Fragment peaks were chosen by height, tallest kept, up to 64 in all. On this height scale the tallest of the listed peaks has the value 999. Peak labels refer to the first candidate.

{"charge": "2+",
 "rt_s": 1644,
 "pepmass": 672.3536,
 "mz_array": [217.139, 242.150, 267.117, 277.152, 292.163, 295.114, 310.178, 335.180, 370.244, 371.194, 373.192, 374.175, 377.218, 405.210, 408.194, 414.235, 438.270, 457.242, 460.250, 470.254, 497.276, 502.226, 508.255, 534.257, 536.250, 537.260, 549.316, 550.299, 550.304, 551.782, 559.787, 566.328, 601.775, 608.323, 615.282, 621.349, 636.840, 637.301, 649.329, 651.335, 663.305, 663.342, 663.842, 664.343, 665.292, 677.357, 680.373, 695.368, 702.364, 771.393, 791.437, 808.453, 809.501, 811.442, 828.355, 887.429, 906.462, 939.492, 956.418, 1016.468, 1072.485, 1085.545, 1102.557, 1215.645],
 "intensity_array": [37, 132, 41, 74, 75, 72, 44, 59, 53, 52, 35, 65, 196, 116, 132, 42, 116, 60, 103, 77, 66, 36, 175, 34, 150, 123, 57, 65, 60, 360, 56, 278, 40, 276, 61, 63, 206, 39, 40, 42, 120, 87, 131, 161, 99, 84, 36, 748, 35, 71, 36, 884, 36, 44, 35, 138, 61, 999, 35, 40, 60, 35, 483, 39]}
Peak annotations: 242.150 b3, 277.152 int LY, 292.163 int YK, 371.194 int IEQ, 374.175 int MIE, 377.218 a4, 405.210 b4, 408.194 int LYM, 438.270 y3, 470.254 y7^2, 508.255 a5, 534.257 int IEQY, 536.250 b5, 551.782 y8^2, 566.328 y4, 608.323 y9^2, 636.840 y10^2, 649.329 b6, 663.342 parent-H2O^2, 663.842 parent-NH3^2, 664.343 parent-NH3^2 isotope, 677.357 y5-H2O, 695.368 y5, 791.437 y6-NH3, 808.453 y6, 939.492 y7, 1102.557 y8, 1215.645 y9
Rank 1: AGLYMIEQYKK
Match confidence: near certain, 99%
PTMs: none; Calculated monoisotopic mass: 1342.6955 Da; Precursor mass error: -2.1 ppm; Matched intensity: 75%; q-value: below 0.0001; Neutral mass: 1342.693 Da

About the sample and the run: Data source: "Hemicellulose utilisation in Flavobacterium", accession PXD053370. Origin (species): Flavobacterium sp. F52. Conditions of this sample: material: whole cells; medium: minimal A medium with glucose. The proteins had been digested by trypsin. MS used: Orbitrap Fusion.